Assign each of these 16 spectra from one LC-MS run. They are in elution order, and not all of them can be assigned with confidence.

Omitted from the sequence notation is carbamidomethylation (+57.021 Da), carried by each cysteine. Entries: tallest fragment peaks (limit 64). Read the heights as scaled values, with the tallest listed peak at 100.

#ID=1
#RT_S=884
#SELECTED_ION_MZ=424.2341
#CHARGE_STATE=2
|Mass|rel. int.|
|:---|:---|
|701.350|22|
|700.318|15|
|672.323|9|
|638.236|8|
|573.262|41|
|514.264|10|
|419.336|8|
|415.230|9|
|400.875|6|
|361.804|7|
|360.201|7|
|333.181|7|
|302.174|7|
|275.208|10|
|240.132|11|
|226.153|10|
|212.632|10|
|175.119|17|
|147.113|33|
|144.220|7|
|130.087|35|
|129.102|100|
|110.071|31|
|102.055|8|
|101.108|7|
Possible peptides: unknown

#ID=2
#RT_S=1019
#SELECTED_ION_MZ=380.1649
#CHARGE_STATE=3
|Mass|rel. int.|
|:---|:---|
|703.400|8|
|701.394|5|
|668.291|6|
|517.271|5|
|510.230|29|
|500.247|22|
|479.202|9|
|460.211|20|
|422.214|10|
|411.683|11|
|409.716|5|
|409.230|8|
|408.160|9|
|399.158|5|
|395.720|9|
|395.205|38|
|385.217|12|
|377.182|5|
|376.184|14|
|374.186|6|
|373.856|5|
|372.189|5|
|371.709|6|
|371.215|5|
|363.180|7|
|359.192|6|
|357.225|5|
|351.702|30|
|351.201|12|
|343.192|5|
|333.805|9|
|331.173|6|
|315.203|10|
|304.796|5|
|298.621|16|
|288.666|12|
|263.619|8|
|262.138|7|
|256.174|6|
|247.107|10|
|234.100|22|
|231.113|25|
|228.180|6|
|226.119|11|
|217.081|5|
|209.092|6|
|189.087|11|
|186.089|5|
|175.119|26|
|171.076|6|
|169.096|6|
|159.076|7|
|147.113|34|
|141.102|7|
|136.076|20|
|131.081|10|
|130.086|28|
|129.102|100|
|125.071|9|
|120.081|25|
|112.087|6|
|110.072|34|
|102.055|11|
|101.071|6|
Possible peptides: no reliable match

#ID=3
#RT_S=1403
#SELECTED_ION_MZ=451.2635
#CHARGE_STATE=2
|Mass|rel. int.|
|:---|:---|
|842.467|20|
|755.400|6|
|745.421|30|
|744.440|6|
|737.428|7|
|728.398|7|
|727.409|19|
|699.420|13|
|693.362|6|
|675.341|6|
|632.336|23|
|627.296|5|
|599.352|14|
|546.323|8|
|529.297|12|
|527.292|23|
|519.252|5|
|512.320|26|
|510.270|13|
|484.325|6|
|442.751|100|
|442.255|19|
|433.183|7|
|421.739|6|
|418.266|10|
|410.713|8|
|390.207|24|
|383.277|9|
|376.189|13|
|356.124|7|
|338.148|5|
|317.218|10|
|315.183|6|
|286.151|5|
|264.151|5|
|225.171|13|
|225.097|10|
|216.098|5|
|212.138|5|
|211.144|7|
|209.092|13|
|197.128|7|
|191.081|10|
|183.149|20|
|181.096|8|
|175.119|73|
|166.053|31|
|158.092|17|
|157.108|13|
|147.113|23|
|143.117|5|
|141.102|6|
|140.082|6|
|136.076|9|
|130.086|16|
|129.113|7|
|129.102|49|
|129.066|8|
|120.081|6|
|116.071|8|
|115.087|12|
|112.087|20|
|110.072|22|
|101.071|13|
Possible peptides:
1) RILESQR (confidence 98%)
Chemical formula: C37H68N14O12
Precursor error: -1.8 ppm
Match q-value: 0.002
Peak labels: 101.071 [Imm-Q], 112.087 [Imm-R-NH3], 129.113 [a_1], 157.108 [y_1-H2O], 158.092 [y_1-NH3], 175.119 [y_1], 216.098 [int SQ], 286.151 [y_2-NH3], 383.277 [b_3], 390.207 [y_3], 442.255 [p-H2O^2], 442.751 [p-NH3^2], 484.325 [a_4], 512.320 [b_4], 519.252 [y_4], 599.352 [b_5], 632.336 [y_5], 727.409 [b_6], 728.398 [y_6-NH3], 745.421 [y_6]

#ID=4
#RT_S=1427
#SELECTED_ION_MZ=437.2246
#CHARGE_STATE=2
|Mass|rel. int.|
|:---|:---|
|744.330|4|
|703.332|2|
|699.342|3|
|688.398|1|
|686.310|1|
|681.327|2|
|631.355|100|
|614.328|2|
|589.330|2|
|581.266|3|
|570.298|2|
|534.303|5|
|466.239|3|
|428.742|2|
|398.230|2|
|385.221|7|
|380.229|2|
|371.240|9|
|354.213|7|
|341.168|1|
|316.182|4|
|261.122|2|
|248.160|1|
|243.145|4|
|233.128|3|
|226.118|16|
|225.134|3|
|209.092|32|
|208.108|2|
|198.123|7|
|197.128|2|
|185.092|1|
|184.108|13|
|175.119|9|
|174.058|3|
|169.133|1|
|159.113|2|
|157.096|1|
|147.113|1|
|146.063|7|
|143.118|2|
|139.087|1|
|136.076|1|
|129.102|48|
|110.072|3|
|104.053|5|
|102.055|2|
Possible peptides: unknown

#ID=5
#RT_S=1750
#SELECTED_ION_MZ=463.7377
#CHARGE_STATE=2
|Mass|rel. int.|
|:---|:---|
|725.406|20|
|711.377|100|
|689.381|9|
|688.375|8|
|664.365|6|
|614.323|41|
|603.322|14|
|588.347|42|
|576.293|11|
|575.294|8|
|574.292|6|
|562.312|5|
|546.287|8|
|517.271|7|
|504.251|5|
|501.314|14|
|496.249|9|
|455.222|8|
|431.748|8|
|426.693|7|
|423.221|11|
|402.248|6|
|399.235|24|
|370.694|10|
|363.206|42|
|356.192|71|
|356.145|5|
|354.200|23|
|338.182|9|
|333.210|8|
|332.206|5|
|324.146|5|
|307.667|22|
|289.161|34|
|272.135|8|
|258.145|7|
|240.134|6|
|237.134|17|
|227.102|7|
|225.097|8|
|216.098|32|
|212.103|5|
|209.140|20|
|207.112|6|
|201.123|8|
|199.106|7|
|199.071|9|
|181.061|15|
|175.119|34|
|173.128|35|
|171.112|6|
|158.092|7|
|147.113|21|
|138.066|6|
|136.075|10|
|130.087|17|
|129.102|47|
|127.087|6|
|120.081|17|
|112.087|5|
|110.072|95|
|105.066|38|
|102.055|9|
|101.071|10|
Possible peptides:
1) SQPPLDNR (confidence 80%)
2) anything else (confidence 20%)
Peak labels: 101.071 [Imm-Q], 112.087 [Imm-R-NH3], 158.092 [y_1-NH3], 175.119 [y_1], 199.071 [b_2-NH3], 216.098 [b_2], 272.135 [y_2-NH3], 289.161 [y_2], 307.667 [y_5^2], 356.192 [y_6^2], 423.221 [int PPLD], 455.222 [p-NH3^2], 517.271 [y_4], 614.323 [y_5], 711.377 [y_6]

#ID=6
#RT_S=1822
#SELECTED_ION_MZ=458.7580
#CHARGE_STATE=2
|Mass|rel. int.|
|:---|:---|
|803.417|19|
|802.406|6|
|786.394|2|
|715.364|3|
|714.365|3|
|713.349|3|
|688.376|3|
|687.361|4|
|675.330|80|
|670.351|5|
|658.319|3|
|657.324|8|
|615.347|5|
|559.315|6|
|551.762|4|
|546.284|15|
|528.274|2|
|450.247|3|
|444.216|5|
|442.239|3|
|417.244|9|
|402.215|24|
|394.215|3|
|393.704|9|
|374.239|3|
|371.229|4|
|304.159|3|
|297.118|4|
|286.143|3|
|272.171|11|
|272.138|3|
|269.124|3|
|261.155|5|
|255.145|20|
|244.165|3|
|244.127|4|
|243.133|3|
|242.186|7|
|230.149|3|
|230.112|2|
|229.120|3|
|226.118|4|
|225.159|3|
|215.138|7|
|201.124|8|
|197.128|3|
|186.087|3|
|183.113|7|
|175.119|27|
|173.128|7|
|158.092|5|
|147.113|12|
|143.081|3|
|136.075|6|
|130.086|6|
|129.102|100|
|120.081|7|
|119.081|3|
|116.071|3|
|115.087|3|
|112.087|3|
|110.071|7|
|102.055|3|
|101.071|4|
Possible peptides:
1) LKEEIER (confidence 90%)
Chemical formula: C39H69N11O14
Precursor error: -1.2 ppm
Peak labels: 102.055 [Imm-E], 112.087 [Imm-R-NH3], 158.092 [y_1-NH3], 175.119 [y_1], 215.138 [int EI-CO], 225.159 [b_2-NH3], 242.186 [b_2], 243.133 [int EI], 304.159 [y_2], 371.229 [b_3], 393.704 [y_6-NH3^2], 402.215 [y_6^2], 417.244 [y_3], 450.247 [p-NH3^2], 528.274 [y_4-H2O], 546.284 [y_4], 657.324 [y_5-H2O], 675.330 [y_5], 786.394 [y_6-NH3], 803.417 [y_6]

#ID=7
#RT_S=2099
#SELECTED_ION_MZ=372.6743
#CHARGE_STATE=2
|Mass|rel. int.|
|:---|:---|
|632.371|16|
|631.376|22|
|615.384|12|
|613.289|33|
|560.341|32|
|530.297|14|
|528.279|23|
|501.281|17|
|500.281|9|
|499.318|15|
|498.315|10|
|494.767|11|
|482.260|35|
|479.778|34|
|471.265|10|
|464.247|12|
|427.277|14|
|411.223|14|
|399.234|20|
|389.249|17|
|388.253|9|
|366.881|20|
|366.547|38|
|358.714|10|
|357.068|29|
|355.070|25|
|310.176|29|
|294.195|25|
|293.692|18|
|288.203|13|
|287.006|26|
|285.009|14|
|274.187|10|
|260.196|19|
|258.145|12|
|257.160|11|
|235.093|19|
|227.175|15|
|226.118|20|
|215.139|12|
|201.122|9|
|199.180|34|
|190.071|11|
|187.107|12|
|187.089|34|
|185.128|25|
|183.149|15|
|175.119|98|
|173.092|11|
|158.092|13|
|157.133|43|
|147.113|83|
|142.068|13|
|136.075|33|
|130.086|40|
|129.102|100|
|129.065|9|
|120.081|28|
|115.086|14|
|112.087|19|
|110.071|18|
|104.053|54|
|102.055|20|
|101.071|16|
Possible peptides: unidentified

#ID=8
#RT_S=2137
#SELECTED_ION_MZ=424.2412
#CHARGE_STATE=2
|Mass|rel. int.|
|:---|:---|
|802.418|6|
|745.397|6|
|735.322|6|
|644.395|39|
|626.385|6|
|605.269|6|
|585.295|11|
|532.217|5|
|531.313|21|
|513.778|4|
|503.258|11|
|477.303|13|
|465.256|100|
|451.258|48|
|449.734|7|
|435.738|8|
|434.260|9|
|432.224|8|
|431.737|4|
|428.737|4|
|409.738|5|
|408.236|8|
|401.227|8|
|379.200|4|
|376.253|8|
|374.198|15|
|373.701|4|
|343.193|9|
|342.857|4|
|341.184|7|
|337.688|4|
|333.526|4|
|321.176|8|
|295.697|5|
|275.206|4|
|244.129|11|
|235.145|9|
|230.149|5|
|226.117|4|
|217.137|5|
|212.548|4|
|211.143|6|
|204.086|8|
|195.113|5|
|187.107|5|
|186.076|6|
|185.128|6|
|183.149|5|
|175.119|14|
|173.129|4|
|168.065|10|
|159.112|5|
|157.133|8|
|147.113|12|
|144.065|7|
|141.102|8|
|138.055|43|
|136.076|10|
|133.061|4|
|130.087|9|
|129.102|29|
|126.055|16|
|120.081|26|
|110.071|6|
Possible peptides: no peptide assigned

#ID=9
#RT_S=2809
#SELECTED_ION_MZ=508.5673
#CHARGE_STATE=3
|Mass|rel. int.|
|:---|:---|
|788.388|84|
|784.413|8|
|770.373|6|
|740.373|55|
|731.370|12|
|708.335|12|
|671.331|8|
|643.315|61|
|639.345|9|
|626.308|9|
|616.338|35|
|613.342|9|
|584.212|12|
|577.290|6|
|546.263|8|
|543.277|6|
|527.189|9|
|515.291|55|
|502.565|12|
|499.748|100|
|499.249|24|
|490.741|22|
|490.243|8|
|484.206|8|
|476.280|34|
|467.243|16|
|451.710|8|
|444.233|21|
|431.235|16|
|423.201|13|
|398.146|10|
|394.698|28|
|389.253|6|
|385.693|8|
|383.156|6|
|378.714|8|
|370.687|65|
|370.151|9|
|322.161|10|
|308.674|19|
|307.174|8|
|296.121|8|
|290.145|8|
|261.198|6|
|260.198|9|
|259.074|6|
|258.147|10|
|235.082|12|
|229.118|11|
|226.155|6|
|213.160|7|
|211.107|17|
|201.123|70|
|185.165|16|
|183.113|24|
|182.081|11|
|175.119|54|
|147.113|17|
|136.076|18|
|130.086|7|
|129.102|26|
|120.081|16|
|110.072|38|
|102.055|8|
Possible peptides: none found

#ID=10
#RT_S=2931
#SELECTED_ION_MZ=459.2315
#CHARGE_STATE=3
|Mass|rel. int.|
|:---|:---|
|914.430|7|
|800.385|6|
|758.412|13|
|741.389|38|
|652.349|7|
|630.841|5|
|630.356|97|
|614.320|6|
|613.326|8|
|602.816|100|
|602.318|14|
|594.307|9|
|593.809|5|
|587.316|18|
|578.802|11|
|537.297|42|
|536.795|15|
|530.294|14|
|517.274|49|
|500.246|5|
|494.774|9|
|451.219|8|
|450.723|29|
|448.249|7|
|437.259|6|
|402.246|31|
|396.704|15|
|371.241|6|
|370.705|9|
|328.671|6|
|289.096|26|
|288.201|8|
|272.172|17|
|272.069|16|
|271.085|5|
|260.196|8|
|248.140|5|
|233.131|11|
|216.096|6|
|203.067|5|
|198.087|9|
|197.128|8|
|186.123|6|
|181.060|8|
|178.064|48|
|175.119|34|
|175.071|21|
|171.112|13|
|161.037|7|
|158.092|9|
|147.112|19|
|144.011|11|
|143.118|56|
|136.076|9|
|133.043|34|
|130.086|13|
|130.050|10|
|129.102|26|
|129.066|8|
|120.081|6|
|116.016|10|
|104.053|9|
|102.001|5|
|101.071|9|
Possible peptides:
1) DSNADRETINLK (confidence 90%)
Chemical formula: C55H94N18O23
Precursor error: -0.9 ppm
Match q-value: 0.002
Peak labels: 129.102 [y_1-H2O], 130.086 [y_1-NH3], 147.112 [y_1], 175.071 [a_2], 203.067 [b_2], 260.196 [y_2], 437.259 [y_7^2], 494.774 [y_8^2], 530.294 [y_9^2], 578.802 [y_10-NH3^2], 587.316 [y_10^2], 630.841 [y_11^2]

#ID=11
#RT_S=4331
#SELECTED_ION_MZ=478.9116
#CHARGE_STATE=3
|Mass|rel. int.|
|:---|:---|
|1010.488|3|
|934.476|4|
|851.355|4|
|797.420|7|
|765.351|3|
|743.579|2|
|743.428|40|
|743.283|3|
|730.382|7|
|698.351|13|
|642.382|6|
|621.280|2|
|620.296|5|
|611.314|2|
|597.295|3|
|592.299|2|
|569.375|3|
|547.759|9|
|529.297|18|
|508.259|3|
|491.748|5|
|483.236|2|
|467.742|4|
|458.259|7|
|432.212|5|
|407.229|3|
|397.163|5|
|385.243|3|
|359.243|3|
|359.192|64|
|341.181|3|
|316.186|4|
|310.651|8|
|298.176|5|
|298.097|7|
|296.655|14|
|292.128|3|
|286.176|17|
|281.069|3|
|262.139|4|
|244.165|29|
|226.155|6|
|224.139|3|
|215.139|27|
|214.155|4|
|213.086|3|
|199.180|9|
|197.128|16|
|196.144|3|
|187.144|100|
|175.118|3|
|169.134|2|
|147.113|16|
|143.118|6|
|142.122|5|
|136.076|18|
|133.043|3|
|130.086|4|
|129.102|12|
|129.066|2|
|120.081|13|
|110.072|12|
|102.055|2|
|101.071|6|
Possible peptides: unidentified
Several fragments fit a peptide of similar m/z: TITIAVPDK/2 at m/z 479.28, with 147.113 [y_1], 215.139 [b_2], 262.139 [y_2], 316.186 [b_3], 359.192 [y_3], 458.259 [y_4], 529.297 [y_5], 642.382 [y_6], 743.428 [y_7]

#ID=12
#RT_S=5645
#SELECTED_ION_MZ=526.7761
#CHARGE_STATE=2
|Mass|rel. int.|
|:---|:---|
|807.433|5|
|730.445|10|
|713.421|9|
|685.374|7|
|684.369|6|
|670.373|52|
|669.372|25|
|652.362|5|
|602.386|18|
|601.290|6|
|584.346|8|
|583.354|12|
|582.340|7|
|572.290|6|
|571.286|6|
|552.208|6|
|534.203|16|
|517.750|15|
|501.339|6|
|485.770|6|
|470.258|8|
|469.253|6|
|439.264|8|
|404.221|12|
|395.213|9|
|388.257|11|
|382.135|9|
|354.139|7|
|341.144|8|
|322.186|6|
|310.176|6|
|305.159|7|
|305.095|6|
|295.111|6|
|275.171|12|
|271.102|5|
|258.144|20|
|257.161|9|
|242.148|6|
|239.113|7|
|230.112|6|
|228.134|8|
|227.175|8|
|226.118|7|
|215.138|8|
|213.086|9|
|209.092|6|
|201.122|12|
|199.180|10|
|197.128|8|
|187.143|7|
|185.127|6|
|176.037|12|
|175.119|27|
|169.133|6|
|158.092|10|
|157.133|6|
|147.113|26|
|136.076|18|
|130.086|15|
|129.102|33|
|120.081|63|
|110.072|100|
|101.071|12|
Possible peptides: unassigned

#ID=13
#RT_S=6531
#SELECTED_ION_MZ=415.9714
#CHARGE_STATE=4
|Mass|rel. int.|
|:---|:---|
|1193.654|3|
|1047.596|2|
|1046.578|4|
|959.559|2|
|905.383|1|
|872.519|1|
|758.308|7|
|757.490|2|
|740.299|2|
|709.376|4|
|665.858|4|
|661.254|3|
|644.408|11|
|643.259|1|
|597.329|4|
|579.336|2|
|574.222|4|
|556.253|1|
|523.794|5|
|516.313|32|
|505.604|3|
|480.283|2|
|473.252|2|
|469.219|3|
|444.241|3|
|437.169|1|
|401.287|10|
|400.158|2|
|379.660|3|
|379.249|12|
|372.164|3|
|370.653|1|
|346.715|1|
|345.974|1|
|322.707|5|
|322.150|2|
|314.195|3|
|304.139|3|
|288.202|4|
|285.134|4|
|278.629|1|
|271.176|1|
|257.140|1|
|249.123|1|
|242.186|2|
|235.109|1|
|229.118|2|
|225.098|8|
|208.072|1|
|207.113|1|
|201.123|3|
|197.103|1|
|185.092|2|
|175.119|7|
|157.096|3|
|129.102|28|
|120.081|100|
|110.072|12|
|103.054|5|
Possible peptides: no peptide assigned

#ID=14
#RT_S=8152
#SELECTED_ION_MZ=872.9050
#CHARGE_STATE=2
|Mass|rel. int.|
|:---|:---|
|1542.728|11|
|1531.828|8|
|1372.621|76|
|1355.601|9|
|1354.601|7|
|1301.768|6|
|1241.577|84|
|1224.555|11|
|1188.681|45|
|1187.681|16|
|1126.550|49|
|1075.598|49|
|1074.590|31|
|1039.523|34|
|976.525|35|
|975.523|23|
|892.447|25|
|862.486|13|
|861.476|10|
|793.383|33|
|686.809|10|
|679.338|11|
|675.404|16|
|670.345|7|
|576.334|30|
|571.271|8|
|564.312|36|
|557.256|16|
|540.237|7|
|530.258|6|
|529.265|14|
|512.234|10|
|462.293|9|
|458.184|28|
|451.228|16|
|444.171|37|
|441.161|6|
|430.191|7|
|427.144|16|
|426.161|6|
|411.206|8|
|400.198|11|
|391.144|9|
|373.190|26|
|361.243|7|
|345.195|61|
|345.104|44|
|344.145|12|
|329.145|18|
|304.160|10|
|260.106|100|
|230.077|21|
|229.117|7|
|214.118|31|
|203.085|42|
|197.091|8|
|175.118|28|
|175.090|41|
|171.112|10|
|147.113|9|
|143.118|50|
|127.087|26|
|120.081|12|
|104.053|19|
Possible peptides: none found

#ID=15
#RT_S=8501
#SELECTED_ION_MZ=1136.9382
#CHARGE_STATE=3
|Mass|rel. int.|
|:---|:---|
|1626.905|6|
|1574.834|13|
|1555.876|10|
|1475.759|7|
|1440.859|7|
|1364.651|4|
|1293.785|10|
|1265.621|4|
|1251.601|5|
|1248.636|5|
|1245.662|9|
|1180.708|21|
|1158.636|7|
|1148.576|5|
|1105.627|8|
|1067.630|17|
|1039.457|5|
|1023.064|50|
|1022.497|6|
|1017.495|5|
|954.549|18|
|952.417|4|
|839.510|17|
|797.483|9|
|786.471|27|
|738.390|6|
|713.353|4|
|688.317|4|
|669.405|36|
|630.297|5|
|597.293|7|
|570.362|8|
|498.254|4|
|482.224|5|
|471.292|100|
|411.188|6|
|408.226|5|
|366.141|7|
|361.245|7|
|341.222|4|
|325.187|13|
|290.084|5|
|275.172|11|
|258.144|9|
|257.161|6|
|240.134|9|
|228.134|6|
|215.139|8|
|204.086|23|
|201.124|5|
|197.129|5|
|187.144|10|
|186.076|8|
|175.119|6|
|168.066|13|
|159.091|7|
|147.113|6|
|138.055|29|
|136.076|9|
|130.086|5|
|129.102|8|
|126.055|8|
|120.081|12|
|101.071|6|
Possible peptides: no confident match

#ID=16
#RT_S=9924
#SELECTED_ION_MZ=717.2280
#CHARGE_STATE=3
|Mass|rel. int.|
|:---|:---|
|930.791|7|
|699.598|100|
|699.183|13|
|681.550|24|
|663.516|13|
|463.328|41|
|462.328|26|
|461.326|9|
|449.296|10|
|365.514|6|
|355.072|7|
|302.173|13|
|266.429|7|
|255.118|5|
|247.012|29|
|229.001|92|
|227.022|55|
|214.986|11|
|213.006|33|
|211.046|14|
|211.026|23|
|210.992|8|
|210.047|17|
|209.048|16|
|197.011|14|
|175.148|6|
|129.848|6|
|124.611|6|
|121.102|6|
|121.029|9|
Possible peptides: no confident match

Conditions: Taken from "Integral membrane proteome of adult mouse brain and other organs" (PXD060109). In terms of species, the sample is from Mus musculus. Peptides were generated by digestion with trypsin.